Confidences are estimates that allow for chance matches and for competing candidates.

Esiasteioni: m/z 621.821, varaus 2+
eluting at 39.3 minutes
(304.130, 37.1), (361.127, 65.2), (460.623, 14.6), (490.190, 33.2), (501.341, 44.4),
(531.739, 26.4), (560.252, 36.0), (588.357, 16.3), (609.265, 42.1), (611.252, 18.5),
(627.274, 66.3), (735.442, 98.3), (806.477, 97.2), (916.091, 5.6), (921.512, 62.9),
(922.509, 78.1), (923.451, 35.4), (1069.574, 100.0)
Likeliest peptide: SSFDAFSQILK
Probability correct: 0.90
Lower-ranked matches: none in contention
Calculated mass: 1241.6292 Da
Intensity explained: 43%
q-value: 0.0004
Neutral mass: 1241.627 Da
Order taken from the database: S1-F3, F6-S7, Q8-K11
Annotation:
b3-H2O 304.130
b5-H2O 490.190
y4 501.341
y6 735.442
y7 806.477
y8 921.512

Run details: The material is from Nicotiana benthamiana. Recorded for this sample: material: leaf; treatment: TurboID-EYFP-p14 (bait); extract: streptavidin enrichment of biotinylated proteins; dose: 200 µM biotin; time: 40 h post-infiltration plus 6 h biotin; method: timsTOF Pro 2, DDA. Digestion: trypsin.